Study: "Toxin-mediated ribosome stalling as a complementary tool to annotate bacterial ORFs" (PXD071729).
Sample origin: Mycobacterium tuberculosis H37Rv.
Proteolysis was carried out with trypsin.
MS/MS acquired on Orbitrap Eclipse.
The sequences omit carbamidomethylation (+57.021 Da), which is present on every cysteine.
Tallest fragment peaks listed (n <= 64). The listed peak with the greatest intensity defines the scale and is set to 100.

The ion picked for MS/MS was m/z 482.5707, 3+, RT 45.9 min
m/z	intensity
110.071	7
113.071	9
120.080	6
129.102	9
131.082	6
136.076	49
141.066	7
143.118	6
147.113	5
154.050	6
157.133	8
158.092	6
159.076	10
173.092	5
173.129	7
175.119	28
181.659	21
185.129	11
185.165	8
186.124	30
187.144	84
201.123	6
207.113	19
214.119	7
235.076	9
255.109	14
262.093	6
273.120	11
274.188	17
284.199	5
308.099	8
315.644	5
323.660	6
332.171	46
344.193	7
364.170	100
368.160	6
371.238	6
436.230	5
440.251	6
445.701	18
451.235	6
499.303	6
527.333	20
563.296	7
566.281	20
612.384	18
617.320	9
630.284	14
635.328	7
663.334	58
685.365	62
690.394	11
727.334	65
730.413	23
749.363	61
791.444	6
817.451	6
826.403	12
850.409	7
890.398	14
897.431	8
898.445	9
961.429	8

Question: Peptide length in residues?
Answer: The peptide has 13 residues.

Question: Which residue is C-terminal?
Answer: Arginine [R].

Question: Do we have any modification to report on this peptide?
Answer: Yes, the peptide is modified: oxidation on M10.

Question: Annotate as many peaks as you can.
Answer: y1 +R = 175.119, y5 = 630.284, y5++ = 315.644, y6 +P = 727.334, y6++ = 364.170, y7 +Y = 890.398, y7++ = 445.701, y8 +A = 961.429, b2 +GT = 159.076, b3 +N = 273.120, y1-NH3 = 158.092, y5-CH4SO = 566.281, y6-CH4SO = 663.334, y6-CH4SO++ = 332.171, y7-CH4SO = 826.403, y8-CH4SO = 897.431, b2-H2O = 141.066, b3-H2O = 255.109, a2 = 131.082, int(VIA) = 284.199, imm H = 110.071, imm Y = 136.076

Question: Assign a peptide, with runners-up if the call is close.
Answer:
1) GTNVIAYPGM[+15.9949]NHR [0.99]

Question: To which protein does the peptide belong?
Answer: Putative cytochrome P450 136 (cyp136, P9WPM7), residues 387 to 399.